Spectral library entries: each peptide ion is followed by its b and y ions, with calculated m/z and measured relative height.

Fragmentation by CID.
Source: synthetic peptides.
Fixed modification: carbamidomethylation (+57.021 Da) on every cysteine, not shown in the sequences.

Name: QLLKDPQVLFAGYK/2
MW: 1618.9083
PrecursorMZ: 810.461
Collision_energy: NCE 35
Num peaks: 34
242.150 2 b2
310.176 8 y2
355.234 11 b3
367.198 7 y3
399.231 1 y7²⁺
412.237 1 b7²⁺
438.235 9 y4
463.261 1 y8²⁺
483.329 3 b4
518.313 2 b9²⁺
569.301 4 y10²⁺
585.303 12 y5
598.356 10 b5
627.366 2 b11²⁺
633.348 10 y11²⁺
689.890 19 y12²⁺
695.409 4 b6
698.387 13 y6
737.409 10 b13²⁺
746.432 14 y13²⁺
797.456 6 y7
823.467 1 b7
922.536 3 b8
925.514 3 y8
1022.567 100 y9
1035.620 3 b9
1137.594 49 y10
1182.688 3 b10
1253.725 4 b11
1265.689 17 y11
1310.747 2 b12
1378.773 8 y12
1473.810 4 b13
1491.857 2 y13

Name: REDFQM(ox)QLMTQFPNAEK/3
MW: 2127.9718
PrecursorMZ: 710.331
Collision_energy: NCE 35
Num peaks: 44
201.093 1 b3²⁺
231.121 1 y4²⁺
276.155 9 y2
279.648 2 y5²⁺
286.151 2 b2
347.193 3 y3
353.182 3 y6²⁺
401.178 4 b3
412.174 12 b6²⁺
417.211 4 y7²⁺
461.235 8 y4
467.735 13 y8²⁺
476.203 19 b7²⁺
532.745 100 b8²⁺
533.255 100 y9²⁺
548.246 6 b4
558.288 83 y5
589.797 17 y10²⁺
598.265 76 b9²⁺
648.789 59 b10²⁺
653.827 11 y11²⁺
676.305 19 b5
705.357 24 y6
727.344 6 y12²⁺
786.353 92 b12²⁺
791.374 2 y13²⁺
823.340 6 b6
833.415 33 y7
891.901 4 b14²⁺
922.421 1 y15²⁺
927.419 33 b15²⁺
934.463 55 y8
951.399 20 b7
986.943 1 y16²⁺
991.940 29 b16²⁺
1064.483 24 b8
1065.503 48 y9
1178.587 5 y10
1195.523 11 b9
1296.571 1 b10
1306.646 1 y11
1424.630 1 b11
1453.681 1 y12
1571.698 1 b12

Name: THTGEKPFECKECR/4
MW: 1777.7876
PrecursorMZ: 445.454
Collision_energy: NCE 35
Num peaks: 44
168.078 1 y2²⁺
175.119 1 y1
198.101 1 y4³⁺
199.095 1 b4²⁺
218.778 1 b6³⁺
232.600 1 y3²⁺
239.114 37 b2
251.129 1 b7³⁺
251.444 1 y5³⁺
296.647 3 y4²⁺
327.664 1 b6²⁺
335.150 17 y2
340.162 6 b3
343.166 1 b9³⁺
343.481 1 y7³⁺
375.832 64 y8³⁺
376.190 64 b7²⁺
376.663 72 y5²⁺
396.510 2 b10³⁺
397.183 3 b4
418.530 7 y9³⁺
439.208 8 b11³⁺
441.184 3 y6²⁺
464.192 16 y3
480.552 27 y11³⁺
482.222 2 b12³⁺
514.234 71 y12³⁺
514.246 71 b9²⁺
514.718 100 y7²⁺
526.226 15 b5
535.566 4 b13³⁺
559.921 8 y13³⁺
563.244 88 y8²⁺
592.287 2 y4
594.261 5 b10²⁺
627.292 4 y9²⁺
654.321 8 b6
658.309 2 b11²⁺
720.324 1 y11²⁺
752.318 1 y5
770.848 1 y12²⁺
881.360 1 y6
1028.429 1 y7
1125.482 1 y8

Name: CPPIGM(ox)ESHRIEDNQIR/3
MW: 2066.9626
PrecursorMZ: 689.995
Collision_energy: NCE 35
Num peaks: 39
208.634 1 y3²⁺
258.091 4 b2
288.203 1 y2
323.169 1 y5²⁺
355.143 4 b3
416.262 1 y3
444.233 1 y7²⁺
468.228 4 b4
513.213 2 b9²⁺
522.283 4 y8²⁺
525.249 2 b5
530.305 18 y4
590.813 5 y9²⁺
591.263 5 b10²⁺
634.329 12 y10²⁺
645.331 4 y5
647.805 3 b11²⁺
672.284 26 b6
698.850 1 y11²⁺
712.326 1 b12²⁺
769.840 12 b13²⁺
772.368 3 y12²⁺
774.374 2 y6
800.878 33 y13²⁺
801.327 33 b7
826.861 1 b14²⁺
857.420 6 y14²⁺
887.458 4 y7
888.359 3 b8
890.891 1 b15²⁺
905.947 100 y15²⁺
947.433 2 b16²⁺
954.473 2 y16²⁺
1025.418 1 b9
1043.559 1 y8
1180.618 1 y9
1181.519 1 b10
1267.650 1 y10
1294.603 1 b11

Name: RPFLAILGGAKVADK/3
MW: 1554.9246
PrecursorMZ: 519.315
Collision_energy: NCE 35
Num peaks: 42
147.113 1 y1
167.092 1 y3²⁺
201.118 2 b3²⁺
254.161 1 b2
262.140 3 y2
280.674 1 y5²⁺
293.179 4 b5²⁺
316.192 1 y6²⁺
333.177 5 y3
344.703 8 y7²⁺
349.721 8 b6²⁺
373.214 35 y8²⁺
401.230 2 b3
406.263 16 b7²⁺
429.756 51 y9²⁺
432.245 10 y4
434.774 9 b8²⁺
463.285 4 b9²⁺
486.298 9 y10²⁺
498.803 3 b10²⁺
514.314 4 b4
560.340 7 y5
562.851 3 b11²⁺
578.358 1 y12²⁺
585.351 61 b5
612.385 15 b12²⁺
631.377 6 y6
647.903 9 b13²⁺
651.893 2 y13²⁺
688.399 21 y7
698.435 100 b6
700.419 18 y14²⁺
705.417 85 b14²⁺
745.420 94 y8
811.519 18 b7
858.504 21 y9
868.540 5 b8
925.562 3 b9
971.588 1 y10
996.599 6 b10
1042.625 1 y11
1124.694 1 b11